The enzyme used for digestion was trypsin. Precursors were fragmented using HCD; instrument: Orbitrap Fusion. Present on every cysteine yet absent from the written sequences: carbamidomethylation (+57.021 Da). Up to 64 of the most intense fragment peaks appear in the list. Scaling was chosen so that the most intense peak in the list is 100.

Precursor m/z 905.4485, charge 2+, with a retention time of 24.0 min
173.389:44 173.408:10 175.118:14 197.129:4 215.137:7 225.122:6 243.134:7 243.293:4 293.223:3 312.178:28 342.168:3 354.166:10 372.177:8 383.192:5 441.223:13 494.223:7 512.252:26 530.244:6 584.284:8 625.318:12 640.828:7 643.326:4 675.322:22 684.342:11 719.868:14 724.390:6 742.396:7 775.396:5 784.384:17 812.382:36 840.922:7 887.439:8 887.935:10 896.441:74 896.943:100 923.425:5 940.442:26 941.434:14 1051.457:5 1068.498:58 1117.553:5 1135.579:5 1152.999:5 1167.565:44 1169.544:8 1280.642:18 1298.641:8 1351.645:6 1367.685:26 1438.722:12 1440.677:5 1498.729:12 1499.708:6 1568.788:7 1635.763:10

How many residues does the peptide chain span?
15 residues in total.

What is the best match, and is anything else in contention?
Q(deam)LEASLVQQHYAEHR [firm]

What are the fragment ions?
[(896.943, "precursor-NH3++"), (896.441, "precursor-H2O++"), (1068.498, "y8"), (1167.565, "y9"), (812.382, "y6"), (312.178, "y2"), (512.252, "y4"), (940.442, "y7"), (1367.685, "y11"), (675.322, "y5"), (1280.642, "y10"), (784.384, "y13++"), (719.868, "y12++"), (175.118, "y1"), (441.223, "y3"), (1438.722, "y12"), (1498.729, "b13"), (625.318, "b6-H2O"), (684.342, "y11++"), (354.166, "b3-H2O"), (1635.763, "b14"), (584.284, "y9++"), (372.177, "b3"), (1298.641, "b11"), (640.828, "y10++"), (215.137, "a2"), (840.922, "y14++"), (742.396, "b7"), (243.134, "b2"), (724.390, "b7-H2O"), (530.244, "b5"), (1351.645, "b12-H2O"), (225.122, "b2-H2O"), (1117.553, "b10-H2O"), (1051.457, "y8-NH3"), (1135.579, "b10"), (923.425, "y7-NH3"), (643.326, "b6")]